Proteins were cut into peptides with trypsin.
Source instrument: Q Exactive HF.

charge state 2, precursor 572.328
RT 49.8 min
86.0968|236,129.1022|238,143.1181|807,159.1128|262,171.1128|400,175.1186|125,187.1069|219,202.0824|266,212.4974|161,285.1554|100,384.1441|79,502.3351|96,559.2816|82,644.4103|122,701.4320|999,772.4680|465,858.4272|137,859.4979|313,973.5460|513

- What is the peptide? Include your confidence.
  AVNSAGAALLTR
Confidence: high, 99%

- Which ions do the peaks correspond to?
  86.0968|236 [imm L/I],129.1022|238 [none],143.1181|807 [a2],159.1128|262 [none],171.1128|400 [b2],175.1186|125 [y1],187.1069|219 [none],202.0824|266 [internal NS],212.4974|161 [none],285.1554|100 [b3],384.1441|79 [none],502.3351|96 [y4],559.2816|82 [none],644.4103|122 [y6],701.4320|999 [y7],772.4680|465 [y8],858.4272|137 [none],859.4979|313 [y9],973.5460|513 [y10]

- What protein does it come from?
  C4-type zinc ribbon domain-containing protein (NMQ05_08280, A0ACD4BBL3, Microbacterium maritypicum), residues 188 to 199 (shared; other genes: 2).